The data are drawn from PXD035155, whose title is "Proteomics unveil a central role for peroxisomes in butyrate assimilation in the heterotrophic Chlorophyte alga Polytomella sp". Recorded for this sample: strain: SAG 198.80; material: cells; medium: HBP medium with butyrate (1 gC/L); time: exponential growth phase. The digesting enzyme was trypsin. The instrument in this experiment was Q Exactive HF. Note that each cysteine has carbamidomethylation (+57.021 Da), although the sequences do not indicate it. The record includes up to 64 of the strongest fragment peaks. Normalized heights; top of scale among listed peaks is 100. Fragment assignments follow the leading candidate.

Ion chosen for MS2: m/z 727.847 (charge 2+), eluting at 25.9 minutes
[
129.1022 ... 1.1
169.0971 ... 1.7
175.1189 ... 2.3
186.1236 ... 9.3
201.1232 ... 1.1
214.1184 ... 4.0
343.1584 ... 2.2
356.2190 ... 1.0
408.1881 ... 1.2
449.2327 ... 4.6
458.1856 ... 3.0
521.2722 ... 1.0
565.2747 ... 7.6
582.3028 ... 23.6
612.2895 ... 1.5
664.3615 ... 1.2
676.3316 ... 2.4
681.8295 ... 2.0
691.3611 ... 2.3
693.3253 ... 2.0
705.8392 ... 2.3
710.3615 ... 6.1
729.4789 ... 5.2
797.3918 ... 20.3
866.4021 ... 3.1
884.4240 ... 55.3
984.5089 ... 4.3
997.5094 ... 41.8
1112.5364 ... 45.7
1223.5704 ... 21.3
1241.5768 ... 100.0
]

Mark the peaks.
175.1189 -> y1+ +R; 582.3028 -> y4+ +PFY; 710.3615 -> y5+ +Q; 797.3918 -> y6+ +S; 884.4240 -> y7+ +S; 997.5094 -> y8+ +L; 1112.5364 -> y9+ +D; 1241.5768 -> y10+ +E; 214.1184 -> b2+ +NV; 343.1584 -> b3+ +E; 458.1856 -> b4+ +D; 565.2747 -> y4-NH3+; 1223.5704 -> y10-H2O+; 612.2895 -> y10-H2O++; 186.1236 -> a2+; 201.1232 -> LS internal; 408.1881 -> PFY internal

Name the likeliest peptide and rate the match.
NVEDLSSQPFYR
Posterior probability: 99%

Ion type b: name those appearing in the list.
b2, b3 and b4.

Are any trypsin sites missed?
The peptide contains none.